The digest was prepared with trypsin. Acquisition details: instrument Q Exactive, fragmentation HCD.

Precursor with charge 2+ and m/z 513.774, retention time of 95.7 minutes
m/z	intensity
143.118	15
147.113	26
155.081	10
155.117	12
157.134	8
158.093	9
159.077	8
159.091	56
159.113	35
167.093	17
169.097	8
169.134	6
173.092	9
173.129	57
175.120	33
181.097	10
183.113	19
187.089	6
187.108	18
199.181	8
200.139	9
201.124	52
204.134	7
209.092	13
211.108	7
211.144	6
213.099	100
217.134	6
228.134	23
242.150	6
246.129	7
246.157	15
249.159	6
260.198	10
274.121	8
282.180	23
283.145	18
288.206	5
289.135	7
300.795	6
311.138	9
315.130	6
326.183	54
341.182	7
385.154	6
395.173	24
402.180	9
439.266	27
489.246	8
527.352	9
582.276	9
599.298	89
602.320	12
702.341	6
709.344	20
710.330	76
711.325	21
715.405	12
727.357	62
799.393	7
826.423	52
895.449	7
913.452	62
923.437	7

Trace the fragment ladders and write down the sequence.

Charge 2+ and m/z 513.774 put the neutral mass of the precursor at 1025.533 Da.

y series, read from the C-terminus, starting from water plus a proton (19.018):
y1 213.099: +194.081 = H(+57.02)
y2 326.183: +113.084 = L/I
y3 439.266: +113.083 = L/I
y4 599.298: +160.032 = C(+57.02)
y5 727.357: +128.059 = Q
y6 826.423: +99.066 = V
y7 913.452: +87.029 = S
From the end of the y ladder to the whole peptide (MH+): 113.09 = L/I

The matched peptide reads LSVQC[Carbamidomethyl]LLH[Carbamidomethyl] and has a calculated mass of 1025.533 Da. Telling L from I takes more than these masses.

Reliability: fairly confident
Annotation:
y1 213.10
y2 326.18
y3 439.27
y4 599.30
y5 727.36
y6 826.42
y7 913.45
b2 201.12
y5-NH3 710.33
y7-H2O 895.45
b2-H2O 183.11
b3-H2O 282.18
a2 173.13
internal SV-CO 159.11
internal SV-H2O 169.10
internal SV 187.11
internal VQ-CO 200.14
internal VQ 228.13
internal C[Carbamidomethyl]L-CO 246.13
internal C[Carbamidomethyl]L 274.12
internal QC[Carbamidomethyl]L 402.18